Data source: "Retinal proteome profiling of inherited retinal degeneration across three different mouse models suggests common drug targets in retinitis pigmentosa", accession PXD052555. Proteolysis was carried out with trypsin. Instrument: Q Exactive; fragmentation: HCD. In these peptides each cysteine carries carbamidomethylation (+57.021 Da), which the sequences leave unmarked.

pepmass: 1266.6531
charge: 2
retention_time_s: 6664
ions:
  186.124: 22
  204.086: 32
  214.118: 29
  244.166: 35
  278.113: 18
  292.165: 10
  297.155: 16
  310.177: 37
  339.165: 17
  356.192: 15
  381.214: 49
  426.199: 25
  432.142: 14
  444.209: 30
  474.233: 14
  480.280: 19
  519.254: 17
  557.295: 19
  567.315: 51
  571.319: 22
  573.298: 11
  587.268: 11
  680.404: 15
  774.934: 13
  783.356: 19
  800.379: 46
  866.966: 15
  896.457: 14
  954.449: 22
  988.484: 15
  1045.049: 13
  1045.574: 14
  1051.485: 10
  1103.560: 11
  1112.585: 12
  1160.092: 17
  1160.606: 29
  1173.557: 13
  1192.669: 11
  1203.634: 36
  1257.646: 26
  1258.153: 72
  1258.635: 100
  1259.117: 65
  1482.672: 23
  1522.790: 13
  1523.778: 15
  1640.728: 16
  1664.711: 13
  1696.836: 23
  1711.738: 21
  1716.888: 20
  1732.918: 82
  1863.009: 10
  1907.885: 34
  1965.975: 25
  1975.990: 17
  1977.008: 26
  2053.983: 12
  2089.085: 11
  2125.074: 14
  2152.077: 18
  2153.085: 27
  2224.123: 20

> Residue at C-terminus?
Lysine [K].

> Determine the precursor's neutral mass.
2531.292 Da, calculated as (m/z − 1.00728) × 2.

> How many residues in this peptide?
The peptide is 22 residues long.

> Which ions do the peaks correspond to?
186.124: a2
214.118: b2
292.165: y2-18
297.155: b3-18
310.177: y2
381.214: y3
426.199: b4-18
444.209: b4
480.280: y4
557.295: b5
567.315: y5
680.404: y6
783.356: b7-17
800.379: b7
866.966: y15^2+
1045.049: y18^2+
1103.560: b20-17^2+
1160.092: y20^2+
1192.669: y10
1257.646: prec-18^2+
1258.153: prec-17^2+
1522.790: y13
1732.918: y15
1965.975: b17
1975.990: y17
1977.008: y17 iso1
2089.085: y18
2152.077: b19
2153.085: b19 iso1

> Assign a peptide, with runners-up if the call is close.
  NVTELNEPLSNEERNLLSVAYK	99%

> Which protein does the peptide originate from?
14-3-3 protein gamma (Ywhag, P61982), residues 29 to 50.

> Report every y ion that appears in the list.
y2, y3, y4, y5, y6, y10, y13, y15, y17, y18 and y20.

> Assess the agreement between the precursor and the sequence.
Since the calculated m/z is 1266.6506, the error works out to +1.9 ppm.